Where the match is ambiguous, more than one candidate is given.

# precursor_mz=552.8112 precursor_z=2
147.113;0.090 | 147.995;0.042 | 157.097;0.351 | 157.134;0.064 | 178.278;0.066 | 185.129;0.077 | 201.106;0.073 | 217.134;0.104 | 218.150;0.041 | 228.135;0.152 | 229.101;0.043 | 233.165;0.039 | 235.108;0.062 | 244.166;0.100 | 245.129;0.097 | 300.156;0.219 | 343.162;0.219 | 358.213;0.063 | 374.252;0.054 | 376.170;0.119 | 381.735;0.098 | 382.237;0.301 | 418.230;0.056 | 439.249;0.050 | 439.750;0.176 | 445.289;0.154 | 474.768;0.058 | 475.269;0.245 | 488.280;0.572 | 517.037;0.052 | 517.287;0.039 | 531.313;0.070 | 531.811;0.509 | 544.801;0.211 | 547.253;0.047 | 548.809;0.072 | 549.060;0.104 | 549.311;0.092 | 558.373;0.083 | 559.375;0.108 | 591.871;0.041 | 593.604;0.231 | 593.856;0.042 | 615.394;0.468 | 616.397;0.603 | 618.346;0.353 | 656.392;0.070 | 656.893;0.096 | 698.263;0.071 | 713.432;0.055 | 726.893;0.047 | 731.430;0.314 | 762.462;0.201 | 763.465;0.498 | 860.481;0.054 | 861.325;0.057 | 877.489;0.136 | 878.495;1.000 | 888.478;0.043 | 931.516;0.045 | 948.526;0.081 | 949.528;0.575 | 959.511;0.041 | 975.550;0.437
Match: [Carbamyl]-LADFGLARAK 85%; else anything else 15%
Modifications: carbamylation on the N-terminus | Error: -0.8 ppm | Intensity explained: 21% | Backbone bonds with an ion: 9 of 9 | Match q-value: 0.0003 | Measured neutral mass: 1103.608 Da | Stretches of unproven order: none
Fragment matches:
147.113;0.090 y1 | 147.995;0.042 none | 157.097;0.351 b1 | 157.134;0.064 none | 178.278;0.066 none | 185.129;0.077 none | 201.106;0.073 none | 217.134;0.104 none | 218.150;0.041 y2 | 228.135;0.152 b2 | 229.101;0.043 none | 233.165;0.039 none | 235.108;0.062 none | 244.166;0.100 none | 245.129;0.097 none | 300.156;0.219 none | 343.162;0.219 b3 | 358.213;0.063 none | 374.252;0.054 y3 | 376.170;0.119 none | 381.735;0.098 y7^2 | 382.237;0.301 none | 418.230;0.056 none | 439.249;0.050 y8^2 | 439.750;0.176 none | 445.289;0.154 y4 | 474.768;0.058 y9^2 | 475.269;0.245 none | 488.280;0.572 none | 517.037;0.052 none | 517.287;0.039 none | 531.313;0.070 none | 531.811;0.509 none | 544.801;0.211 none | 547.253;0.047 b5 | 548.809;0.072 none | 549.060;0.104 none | 549.311;0.092 none | 558.373;0.083 y5 | 559.375;0.108 none | 591.871;0.041 none | 593.604;0.231 none | 593.856;0.042 none | 615.394;0.468 y6 | 616.397;0.603 none | 618.346;0.353 none | 656.392;0.070 none | 656.893;0.096 none | 698.263;0.071 none | 713.432;0.055 none | 726.893;0.047 none | 731.430;0.314 none | 762.462;0.201 y7 | 763.465;0.498 none | 860.481;0.054 none | 861.325;0.057 none | 877.489;0.136 y8 | 878.495;1.000 none | 888.478;0.043 none | 931.516;0.045 none | 948.526;0.081 y9 | 949.528;0.575 none | 959.511;0.041 none | 975.550;0.437 none

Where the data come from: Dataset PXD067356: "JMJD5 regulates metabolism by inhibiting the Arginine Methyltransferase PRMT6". The study's record names Homo sapiens and Mus musculus. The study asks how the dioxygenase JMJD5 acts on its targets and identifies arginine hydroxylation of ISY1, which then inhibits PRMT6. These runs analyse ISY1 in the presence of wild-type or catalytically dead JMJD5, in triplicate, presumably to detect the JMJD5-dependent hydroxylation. Recorded for this sample: genotype: JMJD5 wild type. Proteins were subjected to digestion with trypsin. Recorded with HCD fragmentation (instrument: Orbitrap Fusion Lumos).